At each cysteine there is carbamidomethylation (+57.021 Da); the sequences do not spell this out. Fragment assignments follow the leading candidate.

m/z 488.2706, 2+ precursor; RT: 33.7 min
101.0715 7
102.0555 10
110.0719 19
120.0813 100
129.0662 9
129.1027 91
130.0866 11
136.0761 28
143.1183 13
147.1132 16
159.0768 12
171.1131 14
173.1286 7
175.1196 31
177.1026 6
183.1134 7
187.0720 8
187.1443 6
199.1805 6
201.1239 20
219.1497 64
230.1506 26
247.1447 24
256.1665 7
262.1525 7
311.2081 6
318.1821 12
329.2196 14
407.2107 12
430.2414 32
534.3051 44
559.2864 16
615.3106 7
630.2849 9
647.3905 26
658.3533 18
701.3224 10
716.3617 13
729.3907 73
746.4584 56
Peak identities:
120.08,immonium F
729.39,y7
219.15,a2
430.24,y4
175.12,y1
247.14,b2
658.35,y6
559.29,y5
171.11,internal VA
143.12,internal VA-CO
159.08,internal AS
318.18,b3
102.06,immonium E
262.15,y2
Proposed peptides:
1. FVAVEPASR | 99%
Mods: none | Monoisotopic mass: 974.5185 Da | Mass error: +8.3 ppm | Intensity explained: 47% | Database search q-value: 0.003 | Neutral mass: 974.527 Da | Order taken from the database: F1-V2, P6-A7

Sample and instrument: Protein cleavage by trypsin. Acquisition details: instrument Q Exactive, fragmentation HCD.